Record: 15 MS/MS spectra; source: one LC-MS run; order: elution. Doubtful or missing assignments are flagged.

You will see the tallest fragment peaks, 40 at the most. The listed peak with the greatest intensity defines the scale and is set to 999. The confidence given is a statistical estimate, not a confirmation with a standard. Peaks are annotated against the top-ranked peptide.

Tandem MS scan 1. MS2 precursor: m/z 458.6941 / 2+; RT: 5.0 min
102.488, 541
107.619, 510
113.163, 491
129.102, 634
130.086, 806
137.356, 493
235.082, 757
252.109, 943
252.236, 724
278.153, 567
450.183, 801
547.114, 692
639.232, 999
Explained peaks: 278.153 is y2 +MK, 252.109 is b2 +NH, 639.232 is b5 +EEE, 129.102 is y1-H2O, 130.086 is y1-NH3, 235.082 is b2-NH3, 450.183 is parent-NH3 2+
Candidate peptides:
#1 NHEEEMK (45%)

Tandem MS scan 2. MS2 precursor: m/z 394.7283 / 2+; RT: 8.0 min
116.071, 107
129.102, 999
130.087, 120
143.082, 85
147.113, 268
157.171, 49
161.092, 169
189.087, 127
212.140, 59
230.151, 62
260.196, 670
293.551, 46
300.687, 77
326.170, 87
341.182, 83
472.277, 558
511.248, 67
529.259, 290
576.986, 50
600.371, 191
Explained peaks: 147.113 is y1 +K, 260.196 is y2 +L, 472.277 is y4 +PD, 600.371 is y5 +K, 300.687 is y5 2+, 189.087 is b2 +ST, 529.259 is b5 +KPD, 129.102 is y1-H2O, 130.087 is y1-NH3, 511.248 is b5-H2O, 161.092 is a2, 212.140 is internal TK-H2O, 230.151 is internal TK, 326.170 is internal PDL, 341.182 is internal KPD
Candidate peptides:
#1 STKPDLK (80%)

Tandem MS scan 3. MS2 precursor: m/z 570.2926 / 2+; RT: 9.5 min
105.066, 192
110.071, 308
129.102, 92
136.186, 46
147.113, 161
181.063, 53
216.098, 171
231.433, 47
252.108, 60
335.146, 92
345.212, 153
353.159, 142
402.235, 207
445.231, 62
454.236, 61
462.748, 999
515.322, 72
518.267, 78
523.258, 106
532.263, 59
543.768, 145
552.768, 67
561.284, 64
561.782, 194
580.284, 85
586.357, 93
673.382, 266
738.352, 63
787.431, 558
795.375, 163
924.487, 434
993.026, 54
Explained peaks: 147.113 is y1 +K, 345.212 is y3 +PT, 402.235 is y4 +G, 515.322 is y5 +L, 586.357 is y6 +A, 673.382 is y7 +S, 787.431 is y8 +N, 924.487 is y9 +H, 462.748 is y9 2+, 216.098 is b2 +SQ, 353.159 is b3 +H, 738.352 is b7, 795.375 is b8 +G, 129.102 is y1-H2O, 454.236 is y9-NH3 2+, 518.267 is y10-NH3 2+, 335.146 is b3-H2O, 561.284 is parent-H2O 2+, 561.782 is parent-NH3 2+, 252.108 is internal HN, 110.071 is imm. H
Candidate peptides:
#1 SQHNSALGPTK (99%)
Molecular formula: C47H78N16O17 | Theoretical neutral mass: 1138.5731 Da

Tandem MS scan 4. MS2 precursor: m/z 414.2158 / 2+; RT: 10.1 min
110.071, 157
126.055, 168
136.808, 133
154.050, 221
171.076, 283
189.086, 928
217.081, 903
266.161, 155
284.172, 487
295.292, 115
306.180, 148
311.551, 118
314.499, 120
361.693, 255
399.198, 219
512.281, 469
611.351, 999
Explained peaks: 284.172 is y2 +HK, 399.198 is y3 +D, 512.281 is y4 +L, 611.351 is y5 +V, 306.180 is y5 2+, 217.081 is b2 +SE, 266.161 is y2-H2O, 361.693 is y6-H2O 2+, 189.086 is a2, 110.071 is imm. H
Candidate peptides:
#1 SEVLDHK (95%)
Molecular formula: C35H58N10O13 | Theoretical neutral mass: 826.4185 Da

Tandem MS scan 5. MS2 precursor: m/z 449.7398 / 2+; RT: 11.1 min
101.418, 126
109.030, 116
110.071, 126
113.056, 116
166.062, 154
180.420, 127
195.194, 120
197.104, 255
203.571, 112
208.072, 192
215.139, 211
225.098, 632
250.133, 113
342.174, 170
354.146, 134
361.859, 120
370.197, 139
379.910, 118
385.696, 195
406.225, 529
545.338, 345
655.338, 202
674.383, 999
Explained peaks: 545.338 is y4, 674.383 is y5 +E, 406.225 is y6 2+ +H, 225.098 is b2 +SH, 197.104 is a2, 110.071 is imm. H
Candidate peptides:
#1 SHEIERK (95%)
Molecular formula: C37H63N13O13 | Theoretical neutral mass: 897.4668 Da

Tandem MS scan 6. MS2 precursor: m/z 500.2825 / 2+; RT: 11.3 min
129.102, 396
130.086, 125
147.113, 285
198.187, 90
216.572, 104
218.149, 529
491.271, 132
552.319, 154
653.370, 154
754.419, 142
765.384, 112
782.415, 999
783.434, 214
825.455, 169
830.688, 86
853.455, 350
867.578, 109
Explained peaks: 147.113 is y1 +K, 218.149 is y2 +A, 552.319 is b5, 653.370 is b6 +T, 782.415 is b7 +E, 853.455 is b8 +A, 129.102 is y1-H2O, 130.086 is y1-NH3, 825.455 is y8-H2O, 765.384 is b7-NH3, 754.419 is a7, 491.271 is parent-H2O 2+
Candidate peptides:
#1 RPQGLTEAK (85%)
Molecular formula: C42H74N14O14 | Theoretical neutral mass: 998.5509 Da

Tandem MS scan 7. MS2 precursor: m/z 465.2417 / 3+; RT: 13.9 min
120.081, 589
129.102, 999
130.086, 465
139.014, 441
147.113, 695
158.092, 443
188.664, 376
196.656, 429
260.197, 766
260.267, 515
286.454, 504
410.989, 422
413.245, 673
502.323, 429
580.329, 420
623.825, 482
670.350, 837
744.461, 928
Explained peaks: none made
Candidate peptides: unidentified

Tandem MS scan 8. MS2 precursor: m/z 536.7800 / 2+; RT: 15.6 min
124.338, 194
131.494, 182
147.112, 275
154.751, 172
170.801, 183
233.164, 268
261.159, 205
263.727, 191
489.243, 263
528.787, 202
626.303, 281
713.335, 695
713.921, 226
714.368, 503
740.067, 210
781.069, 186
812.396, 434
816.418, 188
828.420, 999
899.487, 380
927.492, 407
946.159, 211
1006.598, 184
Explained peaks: 489.243 is y4, 626.303 is y5 +H, 713.335 is y6 +S, 812.396 is y7 +V, 261.159 is b2 +IF, 233.164 is a2
Candidate peptides:
#1 IFVSHAENR (90%)
Molecular formula: C47H73N15O14 | Theoretical neutral mass: 1071.5461 Da

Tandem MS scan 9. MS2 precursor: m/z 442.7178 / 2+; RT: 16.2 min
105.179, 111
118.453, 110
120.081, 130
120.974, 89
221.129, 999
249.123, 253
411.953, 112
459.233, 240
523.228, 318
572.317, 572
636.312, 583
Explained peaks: 523.228 is y4, 636.312 is y5 +L, 249.123 is b2 +TF, 459.233 is y4-CH4SO, 572.317 is y5-CH4SO, 221.129 is a2, 120.081 is imm. F
Candidate peptides:
#1 TFLNM[+15.9949]SR (90%)
Molecular formula: C37H61N11O12S | Theoretical neutral mass: 883.4222 Da

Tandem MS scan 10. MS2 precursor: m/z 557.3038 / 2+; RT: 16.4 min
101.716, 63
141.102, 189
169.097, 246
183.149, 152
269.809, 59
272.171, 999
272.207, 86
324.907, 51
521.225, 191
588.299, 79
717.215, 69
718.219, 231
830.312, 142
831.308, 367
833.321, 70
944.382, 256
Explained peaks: none made
Candidate peptides: no peptide assigned

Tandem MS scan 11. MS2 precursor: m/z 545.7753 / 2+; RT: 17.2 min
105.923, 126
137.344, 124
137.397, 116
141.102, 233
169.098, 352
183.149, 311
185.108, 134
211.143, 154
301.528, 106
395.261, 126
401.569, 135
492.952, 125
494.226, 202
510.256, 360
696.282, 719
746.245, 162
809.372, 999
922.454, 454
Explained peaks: none made
Candidate peptides: no confident match

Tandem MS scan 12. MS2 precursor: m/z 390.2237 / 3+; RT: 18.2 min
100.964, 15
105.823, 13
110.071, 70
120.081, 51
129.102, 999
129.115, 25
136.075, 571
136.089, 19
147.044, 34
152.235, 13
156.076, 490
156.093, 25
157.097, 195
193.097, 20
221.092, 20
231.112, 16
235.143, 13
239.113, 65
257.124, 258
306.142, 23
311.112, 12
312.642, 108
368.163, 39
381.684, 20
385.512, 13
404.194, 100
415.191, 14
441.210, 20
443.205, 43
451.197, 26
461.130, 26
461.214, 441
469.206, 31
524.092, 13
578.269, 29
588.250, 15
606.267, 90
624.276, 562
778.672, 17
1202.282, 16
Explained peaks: none made
Candidate peptides: unknown

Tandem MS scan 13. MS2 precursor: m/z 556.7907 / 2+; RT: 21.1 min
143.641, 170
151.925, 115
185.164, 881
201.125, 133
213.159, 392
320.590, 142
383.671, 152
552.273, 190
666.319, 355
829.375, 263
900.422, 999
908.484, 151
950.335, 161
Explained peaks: 552.273 is y6, 666.319 is y7 +N, 829.375 is y8 +Y, 900.422 is y9 +A, 213.159 is b2 +VI, 185.164 is a2
Candidate peptides:
#1 VIAYNGFGSGK (90%)
Molecular formula: C51H77N13O15 | Theoretical neutral mass: 1111.5662 Da

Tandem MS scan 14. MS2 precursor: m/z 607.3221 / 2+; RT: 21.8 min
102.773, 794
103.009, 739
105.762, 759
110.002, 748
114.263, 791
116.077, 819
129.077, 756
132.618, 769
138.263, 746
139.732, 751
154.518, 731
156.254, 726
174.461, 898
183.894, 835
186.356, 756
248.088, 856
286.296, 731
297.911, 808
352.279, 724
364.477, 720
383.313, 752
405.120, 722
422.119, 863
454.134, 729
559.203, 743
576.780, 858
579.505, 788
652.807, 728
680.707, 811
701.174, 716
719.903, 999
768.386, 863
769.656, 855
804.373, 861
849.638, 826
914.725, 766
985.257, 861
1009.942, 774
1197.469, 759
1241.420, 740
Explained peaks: none made
Candidate peptides: no peptide assigned

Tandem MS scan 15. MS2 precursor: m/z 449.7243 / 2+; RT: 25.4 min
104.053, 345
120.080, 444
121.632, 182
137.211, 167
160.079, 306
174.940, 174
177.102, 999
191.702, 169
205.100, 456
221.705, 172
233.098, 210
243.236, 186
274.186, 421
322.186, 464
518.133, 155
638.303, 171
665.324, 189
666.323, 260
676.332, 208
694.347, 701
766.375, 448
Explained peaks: none made
Candidate peptides: unknown

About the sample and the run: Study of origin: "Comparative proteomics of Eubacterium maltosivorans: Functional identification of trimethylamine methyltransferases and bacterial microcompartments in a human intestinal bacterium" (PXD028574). The biological material was derived from Eubacterium maltosivorans. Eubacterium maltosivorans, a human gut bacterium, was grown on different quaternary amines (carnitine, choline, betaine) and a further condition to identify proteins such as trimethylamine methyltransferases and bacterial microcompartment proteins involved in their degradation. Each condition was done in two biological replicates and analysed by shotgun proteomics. Sample details: material: cells; medium: basal medium with 2.5 g/L peptone and 2.5 g/L yeast extract; treatment: choline; dose: 20 mM; time: late exponential phase. Digestion of the proteins employed trypsin. The mass spectrometer used was Orbitrap Exploris 480, with HCD as the fragmentation method.